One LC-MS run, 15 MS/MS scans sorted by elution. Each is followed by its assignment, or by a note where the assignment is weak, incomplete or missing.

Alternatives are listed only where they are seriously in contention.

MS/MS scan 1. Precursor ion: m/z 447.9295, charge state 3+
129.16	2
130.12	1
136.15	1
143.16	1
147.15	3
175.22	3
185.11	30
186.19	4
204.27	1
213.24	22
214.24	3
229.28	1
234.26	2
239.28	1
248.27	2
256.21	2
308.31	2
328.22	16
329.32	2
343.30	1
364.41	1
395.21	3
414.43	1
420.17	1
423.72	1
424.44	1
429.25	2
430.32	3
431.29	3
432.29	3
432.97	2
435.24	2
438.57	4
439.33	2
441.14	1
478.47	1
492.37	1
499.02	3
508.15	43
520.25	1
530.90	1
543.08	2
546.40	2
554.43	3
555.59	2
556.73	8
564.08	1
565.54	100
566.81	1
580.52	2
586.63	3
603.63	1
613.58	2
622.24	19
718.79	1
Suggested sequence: VLDPEGKGTIK[Carbamidomethyl]K
Confidence: uncertain, 40%
Other candidates: VLDPEGK[Carbamidomethyl]GTIKK - outside chance, 25%; another sequence or form - outside chance, 35%
Positional isomers that this scan does not fully resolve.
Fragment ions for the first candidate:
m/z 147.15: y1
m/z 185.11: a2
m/z 213.24: b2
m/z 328.22: b3
m/z 508.15: y9 2+
m/z 546.40: y4
m/z 554.43: b5
m/z 556.73: y10-H2O 2+ or y10-NH3 2+
m/z 565.54: y10 2+
m/z 622.24: y11 2+

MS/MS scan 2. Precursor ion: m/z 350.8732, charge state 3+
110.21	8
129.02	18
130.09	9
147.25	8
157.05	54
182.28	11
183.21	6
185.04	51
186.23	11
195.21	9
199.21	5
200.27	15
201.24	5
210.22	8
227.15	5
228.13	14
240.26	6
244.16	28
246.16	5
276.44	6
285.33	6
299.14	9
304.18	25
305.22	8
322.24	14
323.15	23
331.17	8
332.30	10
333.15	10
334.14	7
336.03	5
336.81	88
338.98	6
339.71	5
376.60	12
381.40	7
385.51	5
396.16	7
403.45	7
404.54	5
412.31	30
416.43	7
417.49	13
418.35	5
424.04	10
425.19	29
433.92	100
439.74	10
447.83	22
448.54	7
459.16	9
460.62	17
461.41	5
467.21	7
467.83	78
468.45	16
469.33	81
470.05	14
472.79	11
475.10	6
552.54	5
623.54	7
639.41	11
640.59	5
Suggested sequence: LANLSK[Carbamyl]HPK
Confidence: probable, 85%
Other candidates: another sequence or form - outside chance, 15%
Fragment ions:
m/z 110.21: imm H
m/z 147.25: y1
m/z 157.05: a2
m/z 185.04: b2 or y4 3+
m/z 244.16: y2
m/z 299.14: b3
m/z 376.60: y6 2+
m/z 381.40: y3
m/z 412.31: b4
m/z 433.92: y7 2+
m/z 469.33: y8 2+
m/z 639.41: y5
m/z 640.59: y5 iso1

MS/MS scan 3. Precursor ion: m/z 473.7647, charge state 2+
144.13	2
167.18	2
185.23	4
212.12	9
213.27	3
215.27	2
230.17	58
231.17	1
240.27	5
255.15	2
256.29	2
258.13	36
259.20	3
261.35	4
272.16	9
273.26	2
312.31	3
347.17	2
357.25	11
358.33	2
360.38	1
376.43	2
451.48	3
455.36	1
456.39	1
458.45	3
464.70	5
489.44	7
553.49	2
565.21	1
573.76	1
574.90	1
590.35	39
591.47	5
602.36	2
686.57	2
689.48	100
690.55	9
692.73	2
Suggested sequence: [Carbamidomethyl]-SLVTLDGGK
Confidence: favoured, 65%
Other candidates: another sequence or form - outside chance, 35%
Fragment ions:
m/z 230.17: a2
m/z 240.27: b2-H2O
m/z 258.13: b2
m/z 261.35: y3
m/z 357.25: b3
m/z 376.43: y4
m/z 458.45: b4
m/z 489.44: y5
m/z 590.35: y6
m/z 591.47: y6 iso1
m/z 689.48: y7
m/z 690.55: y7 iso1

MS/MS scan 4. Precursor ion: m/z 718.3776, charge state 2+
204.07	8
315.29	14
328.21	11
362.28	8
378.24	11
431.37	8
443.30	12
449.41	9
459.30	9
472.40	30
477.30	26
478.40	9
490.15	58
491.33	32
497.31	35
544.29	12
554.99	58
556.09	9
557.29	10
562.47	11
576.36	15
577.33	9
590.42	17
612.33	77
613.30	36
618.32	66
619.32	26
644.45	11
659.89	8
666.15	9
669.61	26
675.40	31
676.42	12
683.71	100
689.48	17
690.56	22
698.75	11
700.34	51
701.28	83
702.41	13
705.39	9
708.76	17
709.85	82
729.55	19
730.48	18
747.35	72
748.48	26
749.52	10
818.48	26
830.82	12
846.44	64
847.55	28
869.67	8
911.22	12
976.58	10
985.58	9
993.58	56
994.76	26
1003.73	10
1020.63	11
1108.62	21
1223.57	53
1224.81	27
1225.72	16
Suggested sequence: VIN[Deamidated]DFVEKGTQGK
Confidence: secure, 99%
Fragment ions:
m/z 204.07: y2
m/z 328.21: b3
m/z 443.30: b4
m/z 490.15: y5
m/z 497.31: y9 2+
m/z 554.99: y10 2+
m/z 612.33: y11 2+
m/z 618.32: y6
m/z 619.32: y6 iso1
m/z 747.35: y7
m/z 748.48: y7 iso1
m/z 818.48: b7
m/z 846.44: y8
m/z 847.55: y8 iso1
m/z 993.58: y9
m/z 994.76: y9 iso1
m/z 1108.62: y10
m/z 1223.57: y11

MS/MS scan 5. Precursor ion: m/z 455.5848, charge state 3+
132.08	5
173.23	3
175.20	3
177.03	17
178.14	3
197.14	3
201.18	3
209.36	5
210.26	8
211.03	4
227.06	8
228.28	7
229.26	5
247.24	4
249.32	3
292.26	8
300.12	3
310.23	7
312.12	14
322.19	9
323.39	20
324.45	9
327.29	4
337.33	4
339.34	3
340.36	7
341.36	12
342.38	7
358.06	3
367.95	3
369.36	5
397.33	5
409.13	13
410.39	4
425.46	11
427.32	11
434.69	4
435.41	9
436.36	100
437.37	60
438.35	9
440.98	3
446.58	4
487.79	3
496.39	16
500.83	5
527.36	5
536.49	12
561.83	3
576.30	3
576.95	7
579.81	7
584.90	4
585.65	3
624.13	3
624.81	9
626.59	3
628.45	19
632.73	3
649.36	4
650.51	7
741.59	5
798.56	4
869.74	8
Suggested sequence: GRLED[Carbamidomethyl]LGAALHR
Confidence: uncertain, 50%
Other candidates: GRLE[Carbamidomethyl]DLGAALHR - outside chance, 25%; another sequence or form - outside chance, 25%
Positional isomers that this scan does not fully resolve.
Fragment ions for the first candidate:
m/z 175.20: y1
m/z 312.12: y2
m/z 327.29: b3
m/z 369.36: y7 2+
m/z 425.46: y3
m/z 435.41: b8 2+
m/z 496.39: y4
m/z 628.45: b5
m/z 741.59: b6
m/z 798.56: b7
m/z 869.74: b8

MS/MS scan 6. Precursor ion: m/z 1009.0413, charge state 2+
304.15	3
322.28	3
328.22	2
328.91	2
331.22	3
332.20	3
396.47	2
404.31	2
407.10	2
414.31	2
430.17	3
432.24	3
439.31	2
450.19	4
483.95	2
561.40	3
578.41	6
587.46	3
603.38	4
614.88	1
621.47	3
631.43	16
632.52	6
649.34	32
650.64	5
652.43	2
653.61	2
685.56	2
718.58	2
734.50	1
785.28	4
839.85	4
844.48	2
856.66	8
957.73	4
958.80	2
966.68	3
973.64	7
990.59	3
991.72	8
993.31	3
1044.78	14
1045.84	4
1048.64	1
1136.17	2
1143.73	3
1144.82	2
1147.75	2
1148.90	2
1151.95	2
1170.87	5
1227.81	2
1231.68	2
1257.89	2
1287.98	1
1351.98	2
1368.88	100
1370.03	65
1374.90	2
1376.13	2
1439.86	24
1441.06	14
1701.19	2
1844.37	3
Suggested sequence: [Carbamidomethyl]-YTQKAPQVSTPTLVEAAR
Confidence: favoured, 75%
Other candidates: another sequence or form - outside chance, 25%
Fragment ions:
m/z 304.15: b2-H2O
m/z 322.28: b2
m/z 432.24: b3-H2O
m/z 450.19: b3
m/z 561.40: b4-NH3
m/z 578.41: b4
m/z 621.47: a5
m/z 631.43: b5-H2O
m/z 649.34: b5
m/z 856.66: y8
m/z 957.73: y9
m/z 958.80: y9 iso1
m/z 973.64: b8
m/z 1044.78: y10
m/z 1045.84: y10 iso1
m/z 1351.98: y13-NH3
m/z 1368.88: y13
m/z 1370.03: y13 iso1
m/z 1439.86: y14
m/z 1701.19: b15

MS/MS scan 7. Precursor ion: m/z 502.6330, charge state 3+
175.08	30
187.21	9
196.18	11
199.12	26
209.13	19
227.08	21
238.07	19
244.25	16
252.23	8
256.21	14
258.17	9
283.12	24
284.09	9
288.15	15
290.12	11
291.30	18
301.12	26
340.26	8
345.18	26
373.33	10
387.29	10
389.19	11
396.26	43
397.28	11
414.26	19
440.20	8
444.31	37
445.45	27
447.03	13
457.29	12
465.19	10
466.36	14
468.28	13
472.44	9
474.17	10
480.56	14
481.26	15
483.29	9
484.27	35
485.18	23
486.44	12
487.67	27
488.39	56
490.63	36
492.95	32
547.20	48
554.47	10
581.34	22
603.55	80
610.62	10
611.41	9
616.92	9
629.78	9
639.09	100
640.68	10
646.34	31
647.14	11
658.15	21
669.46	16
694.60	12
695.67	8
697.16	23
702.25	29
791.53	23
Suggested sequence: [Carbamidomethyl]-DKLLSTPLHVAVR
Confidence: uncertain, 45%
Other candidates: DK[Carbamidomethyl]LLSTPLHVAVR - outside chance, 20%; D[Carbamidomethyl]KLLSTPLHVAVR - outside chance, 5%; another sequence or form - outside chance, 30%
Positional isomers that this scan does not fully resolve.
Fragment ions for the first candidate:
m/z 175.08: y1
m/z 256.21: y2-H2O
m/z 283.12: b2-H2O
m/z 301.12: b2
m/z 345.18: y3
m/z 396.26: y7 2+
m/z 414.26: b3
m/z 444.31: y4
m/z 447.03: y8 2+
m/z 490.63: y9 2+
m/z 547.20: y10 2+
m/z 581.34: y5
m/z 603.55: y11 2+
m/z 616.92: b11 2+
m/z 791.53: y7

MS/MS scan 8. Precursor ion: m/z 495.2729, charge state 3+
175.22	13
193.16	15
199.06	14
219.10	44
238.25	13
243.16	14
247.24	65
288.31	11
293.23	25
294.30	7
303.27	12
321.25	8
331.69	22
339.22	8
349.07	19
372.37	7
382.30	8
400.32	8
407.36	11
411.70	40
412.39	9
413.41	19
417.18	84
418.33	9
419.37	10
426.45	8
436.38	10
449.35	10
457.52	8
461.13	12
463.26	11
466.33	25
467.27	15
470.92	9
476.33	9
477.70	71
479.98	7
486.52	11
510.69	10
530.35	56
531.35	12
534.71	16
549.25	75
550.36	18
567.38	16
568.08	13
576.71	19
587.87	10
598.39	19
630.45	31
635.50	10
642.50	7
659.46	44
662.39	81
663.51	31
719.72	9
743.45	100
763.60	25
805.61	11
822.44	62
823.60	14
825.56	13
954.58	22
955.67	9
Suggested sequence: [Carbamidomethyl]-HLQIIYEINQR
Confidence: uncertain, 45%
Other candidates: H[Carbamidomethyl]LQIIYEINQR - outside chance, 25%; another sequence or form - outside chance, 30%
Positional isomers that this scan does not fully resolve.
Fragment ions for the first candidate:
m/z 175.22: y1
m/z 219.10: b3 2+
m/z 303.27: y2
m/z 331.69: b5 2+
m/z 400.32: y3-NH3
m/z 411.70: y6 2+
m/z 413.41: b6 2+
m/z 417.18: y3
m/z 418.33: y3 iso1
m/z 436.38: b3
m/z 477.70: b7 2+
m/z 530.35: y4
m/z 534.71: b8 2+
m/z 549.25: b4
m/z 550.36: b4 iso1
m/z 642.50: y5-NH3
m/z 659.46: y5
m/z 662.39: b5
m/z 663.51: b5 iso1
m/z 822.44: y6
m/z 823.60: y6 iso1
m/z 825.56: b6
m/z 954.58: b7
m/z 955.67: b7 iso1

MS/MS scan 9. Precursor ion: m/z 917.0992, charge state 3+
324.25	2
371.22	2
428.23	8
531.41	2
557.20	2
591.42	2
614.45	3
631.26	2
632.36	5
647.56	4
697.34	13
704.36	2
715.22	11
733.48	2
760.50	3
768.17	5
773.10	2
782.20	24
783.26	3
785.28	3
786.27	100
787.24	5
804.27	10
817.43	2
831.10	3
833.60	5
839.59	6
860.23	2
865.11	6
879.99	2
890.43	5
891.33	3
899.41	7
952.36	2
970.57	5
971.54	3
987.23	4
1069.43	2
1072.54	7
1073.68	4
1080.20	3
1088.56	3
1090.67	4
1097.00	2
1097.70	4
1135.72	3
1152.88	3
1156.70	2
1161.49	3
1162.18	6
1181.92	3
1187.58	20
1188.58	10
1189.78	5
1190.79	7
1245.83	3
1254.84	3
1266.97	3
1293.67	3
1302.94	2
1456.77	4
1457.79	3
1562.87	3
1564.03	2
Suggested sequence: [Carbamyl]-AKEWGYASHNGPDHWHELYPIAK
Confidence: favoured, 65%
Other candidates: AK[Carbamyl]EWGYASHNGPDHWHELYPIAK - outside chance, 20%; another sequence or form - outside chance, 15%
Positional isomers that this scan does not fully resolve.
Fragment ions for the first candidate:
m/z 428.23: y4
m/z 591.42: y5
m/z 647.56: y10 2+
m/z 704.36: y6
m/z 782.20: y13 2+
m/z 833.60: y7
m/z 890.43: b15 2+
m/z 970.57: y8
m/z 971.54: y8 iso1
m/z 1080.20: b18 2+
m/z 1156.70: y9
m/z 1161.49: b19 2+
m/z 1187.58: b10
m/z 1188.58: b10 iso1
m/z 1456.77: b13
m/z 1457.79: b13 iso1
m/z 1562.87: y13
m/z 1564.03: y13 iso1

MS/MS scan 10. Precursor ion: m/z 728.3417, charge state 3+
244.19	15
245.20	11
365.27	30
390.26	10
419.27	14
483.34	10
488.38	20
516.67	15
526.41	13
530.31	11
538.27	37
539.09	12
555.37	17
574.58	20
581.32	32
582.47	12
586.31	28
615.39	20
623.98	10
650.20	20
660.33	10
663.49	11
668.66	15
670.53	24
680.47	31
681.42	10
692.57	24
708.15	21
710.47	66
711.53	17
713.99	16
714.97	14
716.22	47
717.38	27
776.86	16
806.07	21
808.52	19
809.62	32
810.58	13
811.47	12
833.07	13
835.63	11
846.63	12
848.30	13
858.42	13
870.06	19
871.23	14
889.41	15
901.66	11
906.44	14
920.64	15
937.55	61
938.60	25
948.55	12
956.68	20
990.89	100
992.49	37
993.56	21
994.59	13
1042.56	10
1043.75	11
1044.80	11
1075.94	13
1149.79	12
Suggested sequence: [Carbamyl]-C[Carbamidomethyl]SYDEHAKLVQEVTDFAK
Confidence: uncertain, 60%
Other candidates: C[Carbamidomethyl]SYDEHAK[Carbamyl]LVQEVTDFAK - outside chance, 15%; another sequence or form - outside chance, 25%
Positional isomers that this scan does not fully resolve.
Fragment ions for the first candidate:
m/z 365.27: y3
m/z 574.58: b9 2+
m/z 581.32: y5
m/z 582.47: y5 iso1
m/z 623.98: b10 2+
m/z 680.47: y6
m/z 681.42: y6 iso1
m/z 809.62: y7
m/z 810.58: y7 iso1
m/z 906.44: b7
m/z 937.55: y8
m/z 938.60: y8 iso1
m/z 990.89: y17 2+
m/z 1149.79: y10

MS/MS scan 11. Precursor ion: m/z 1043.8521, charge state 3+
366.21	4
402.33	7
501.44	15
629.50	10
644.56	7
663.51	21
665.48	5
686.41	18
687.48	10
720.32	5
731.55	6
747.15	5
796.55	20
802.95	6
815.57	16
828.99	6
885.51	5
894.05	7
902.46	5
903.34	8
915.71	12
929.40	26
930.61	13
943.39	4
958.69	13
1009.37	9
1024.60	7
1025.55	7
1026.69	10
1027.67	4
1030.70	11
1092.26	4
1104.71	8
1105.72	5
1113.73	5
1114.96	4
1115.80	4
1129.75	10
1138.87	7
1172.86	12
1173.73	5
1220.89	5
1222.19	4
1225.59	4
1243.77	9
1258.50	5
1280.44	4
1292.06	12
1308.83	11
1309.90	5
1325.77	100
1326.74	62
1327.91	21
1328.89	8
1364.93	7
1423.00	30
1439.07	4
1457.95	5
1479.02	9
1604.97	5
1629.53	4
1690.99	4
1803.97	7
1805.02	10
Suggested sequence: NGNPVAENFRVEEFSLPDALNEGQVQVR selected as M+1
Confidence: uncertain, 50%
Other candidates: NGNPVAENFR[Deamidated]VEEFSLPDALNEGQVQVR - outside chance, 25%; N[Deamidated]GNPVAENFRVEEFSLPDALNEGQVQVR - outside chance, 5%; another sequence or form - outside chance, 20%
Fragment ions for the first candidate:
m/z 366.21: b4-NH3
m/z 402.33: y3
m/z 501.44: y4
m/z 629.50: y5
m/z 663.51: y12 2+
m/z 665.48: b7-NH3
m/z 686.41: y6
m/z 687.48: y6 iso1
m/z 796.55: b8
m/z 815.57: y7
m/z 902.46: b16 2+
m/z 929.40: y8
m/z 943.39: b9
m/z 1024.60: y9-H2O
m/z 1025.55: y9-NH3
m/z 1113.73: y10
m/z 1222.19: b22 2+
m/z 1308.83: y12-NH3
m/z 1309.90: y12-NH3 iso1
m/z 1325.77: y12
m/z 1326.74: y12 iso1
m/z 1439.07: y13
m/z 1690.99: b15
m/z 1803.97: b16

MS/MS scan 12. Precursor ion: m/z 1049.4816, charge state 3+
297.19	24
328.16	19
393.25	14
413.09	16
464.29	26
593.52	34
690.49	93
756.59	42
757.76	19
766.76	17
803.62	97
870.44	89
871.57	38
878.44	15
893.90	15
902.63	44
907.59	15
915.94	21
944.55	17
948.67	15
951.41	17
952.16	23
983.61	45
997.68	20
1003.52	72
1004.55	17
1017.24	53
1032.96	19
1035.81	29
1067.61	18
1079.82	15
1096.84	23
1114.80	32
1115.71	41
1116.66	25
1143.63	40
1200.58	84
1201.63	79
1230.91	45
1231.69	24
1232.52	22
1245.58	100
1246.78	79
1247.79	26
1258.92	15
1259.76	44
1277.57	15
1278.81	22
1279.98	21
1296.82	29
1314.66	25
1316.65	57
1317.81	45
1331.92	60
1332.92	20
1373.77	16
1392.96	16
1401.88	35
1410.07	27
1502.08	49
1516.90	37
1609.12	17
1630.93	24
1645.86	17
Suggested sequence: no confident match

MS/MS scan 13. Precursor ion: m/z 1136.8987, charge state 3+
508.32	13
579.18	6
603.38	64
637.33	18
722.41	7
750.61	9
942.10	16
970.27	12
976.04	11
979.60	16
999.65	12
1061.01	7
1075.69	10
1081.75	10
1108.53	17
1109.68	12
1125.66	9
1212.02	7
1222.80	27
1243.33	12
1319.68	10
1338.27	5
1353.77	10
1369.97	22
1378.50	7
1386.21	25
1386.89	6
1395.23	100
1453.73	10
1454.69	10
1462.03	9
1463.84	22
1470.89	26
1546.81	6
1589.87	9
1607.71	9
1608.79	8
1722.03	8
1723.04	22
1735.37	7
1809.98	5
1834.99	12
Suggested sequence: C[Carbamidomethyl]VIKHPN[Ammonia-loss]GTQETILLNHTFNETQIEWFR
Confidence: outside chance, 35%
Other candidates: C[Carbamidomethyl]VIKHPNGTQ[Ammonia-loss]ETILLNHTFNETQIEWFR - outside chance, 30%; another sequence or form - outside chance, 35%
Positional isomers that this scan does not fully resolve.
Fragment ions for the first candidate:
m/z 508.32: y3
m/z 637.33: y4
m/z 722.41: b13-H2O 2+
m/z 750.61: y5
m/z 970.27: b17 2+
m/z 979.60: y7
m/z 1081.75: y17 2+
m/z 1108.53: y8
m/z 1109.68: y8 iso1
m/z 1222.80: y9
m/z 1369.97: y10
m/z 1386.21: y23 2+
m/z 1453.73: y11-NH3
m/z 1454.69: y11-NH3 iso1
m/z 1462.03: b13
m/z 1470.89: y11
m/z 1589.87: y12-H2O
m/z 1607.71: y12
m/z 1608.79: y12 iso1
m/z 1722.03: y13
m/z 1834.99: y14

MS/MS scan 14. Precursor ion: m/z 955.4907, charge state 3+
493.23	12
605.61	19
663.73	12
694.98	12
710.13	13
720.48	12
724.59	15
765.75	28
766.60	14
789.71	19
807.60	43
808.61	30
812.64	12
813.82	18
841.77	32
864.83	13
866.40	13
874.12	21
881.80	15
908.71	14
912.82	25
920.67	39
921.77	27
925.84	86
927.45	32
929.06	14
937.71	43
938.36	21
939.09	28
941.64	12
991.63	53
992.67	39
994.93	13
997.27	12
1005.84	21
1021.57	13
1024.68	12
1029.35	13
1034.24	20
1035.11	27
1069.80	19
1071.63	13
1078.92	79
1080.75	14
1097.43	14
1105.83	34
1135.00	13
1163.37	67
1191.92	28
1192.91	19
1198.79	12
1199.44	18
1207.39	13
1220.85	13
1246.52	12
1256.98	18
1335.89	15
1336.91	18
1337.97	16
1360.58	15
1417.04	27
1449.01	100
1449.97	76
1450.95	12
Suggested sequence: VADALAS[Formyl]AAGHLDDLPGALSALSDLHAHK
Confidence: favoured, 70%
Other candidates: [Formyl]-VADALASAAGHLDDLPGALSALSDLHAHK - outside chance, 10%; another sequence or form - outside chance, 20%
Positional isomers that this scan does not fully resolve.
Fragment ions for the first candidate:
m/z 605.61: y5
m/z 720.48: y6
m/z 765.75: y15 2+
m/z 789.71: y7-H2O
m/z 807.60: y7
m/z 920.67: y8
m/z 921.77: y8 iso1
m/z 991.63: y9
m/z 1005.84: y19 2+
m/z 1034.24: y20 2+
m/z 1069.80: y21 2+
m/z 1078.92: y10
m/z 1105.83: b12
m/z 1191.92: y11
m/z 1192.91: y11 iso1
m/z 1220.85: b13
m/z 1335.89: b14
m/z 1417.04: y14
m/z 1449.01: b15
m/z 1449.97: b15 iso1

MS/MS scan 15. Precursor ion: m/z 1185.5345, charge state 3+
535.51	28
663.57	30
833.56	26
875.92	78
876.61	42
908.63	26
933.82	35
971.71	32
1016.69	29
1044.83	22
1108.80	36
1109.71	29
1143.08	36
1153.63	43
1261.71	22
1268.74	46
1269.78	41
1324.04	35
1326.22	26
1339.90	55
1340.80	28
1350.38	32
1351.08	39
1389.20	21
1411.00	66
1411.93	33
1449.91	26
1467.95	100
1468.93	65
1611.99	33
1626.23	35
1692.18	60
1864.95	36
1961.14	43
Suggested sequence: AH[Carbamidomethyl]C[Carbamidomethyl]LSEVEHDTMPADLPAIAADFVEDQEVC[Carbamidomethyl]K
Confidence: outside chance, 15%
Other candidates: [Carbamidomethyl]-AHC[Carbamidomethyl]LSEVEHDTMPADLPAIAADFVEDQEVC[Carbamidomethyl]K - outside chance, 10%; AHC[Carbamidomethyl]LSE[Carbamidomethyl]VEHDTMPADLPAIAADFVEDQEVC[Carbamidomethyl]K - outside chance, 5%; another sequence or form - favoured, 70%
Positional isomers that this scan does not fully resolve.
Fragment ions for the first candidate:
m/z 535.51: y4
m/z 663.57: y5
m/z 875.92: b15 2+
m/z 1016.69: b18 2+
m/z 1044.83: y19 2+
m/z 1108.80: b20 2+
m/z 1153.63: y9
m/z 1268.74: y10
m/z 1269.78: y10 iso1
m/z 1339.90: y11
m/z 1340.80: y11 iso1
m/z 1351.08: y24 2+
m/z 1389.20: b25 2+
m/z 1411.00: y12
m/z 1411.93: y12 iso1
m/z 1449.91: b12-H2O
m/z 1467.95: b12
m/z 1468.93: b12 iso1
m/z 1692.18: y15
m/z 1961.14: b17

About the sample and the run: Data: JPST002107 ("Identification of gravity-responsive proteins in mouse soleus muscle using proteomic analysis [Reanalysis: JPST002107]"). Sample organism: Mus musculus. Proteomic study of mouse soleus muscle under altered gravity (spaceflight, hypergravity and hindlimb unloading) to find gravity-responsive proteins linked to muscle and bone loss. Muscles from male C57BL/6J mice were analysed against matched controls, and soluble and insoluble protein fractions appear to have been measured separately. Sample details: strain: C57BL/6J; material: soleus muscle; treatment: spaceflight. Digestion enzyme: trypsin. For these measurements the instrument was LTQ Orbitrap Elite. The fragment scans are low resolution (about ±0.5 m/z).